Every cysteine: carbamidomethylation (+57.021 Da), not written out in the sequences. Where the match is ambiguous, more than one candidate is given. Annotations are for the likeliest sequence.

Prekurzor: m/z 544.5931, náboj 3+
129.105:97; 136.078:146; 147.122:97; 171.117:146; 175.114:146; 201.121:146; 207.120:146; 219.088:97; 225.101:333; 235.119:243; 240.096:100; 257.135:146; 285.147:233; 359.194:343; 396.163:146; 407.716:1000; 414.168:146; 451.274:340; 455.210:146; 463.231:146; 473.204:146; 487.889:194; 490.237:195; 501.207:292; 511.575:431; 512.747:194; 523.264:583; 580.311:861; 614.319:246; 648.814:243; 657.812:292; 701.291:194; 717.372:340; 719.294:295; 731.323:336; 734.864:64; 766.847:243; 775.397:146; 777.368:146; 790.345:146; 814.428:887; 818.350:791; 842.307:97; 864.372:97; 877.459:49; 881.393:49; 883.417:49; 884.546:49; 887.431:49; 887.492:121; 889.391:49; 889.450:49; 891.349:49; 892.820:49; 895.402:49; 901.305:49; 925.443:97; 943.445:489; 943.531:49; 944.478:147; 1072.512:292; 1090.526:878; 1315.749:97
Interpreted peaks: 451.274 is y3 +YIR; 580.311 is y4 +E; 717.372 is y5 +H; 359.194 is y5^2; 814.428 is y6 +P; 407.716 is y6^2; 943.445 is y7 +E; 1090.526 is y8 +F; 657.812 is y10^2 +SH; 731.323 is y11^2 +M[+15.9949]; 487.889 is y11^3; 766.847 is y12^2 +A; 818.350 is b7; 925.443 is y7-H2O; 463.231 is y7-H2O^2; 1072.512 is y8-H2O; 648.814 is y10-H2O^2; 523.264 is prec-CH4SO^3; 225.101 is int. SH; 235.119 is int. PH; 501.207 is int. SHFE; 136.078 is immonium Y
Proposed peptide: VAM[+15.9949]SHFEPHEYIR
Reliability: 0.99
Bond coverage: 9 of 12

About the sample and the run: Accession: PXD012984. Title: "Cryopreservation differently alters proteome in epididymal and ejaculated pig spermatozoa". Taxonomy: Sus scrofa domesticus. The sample: material: spermatozoa. Digestion was done with trypsin. Mass spectrometer: TripleTOF 5600.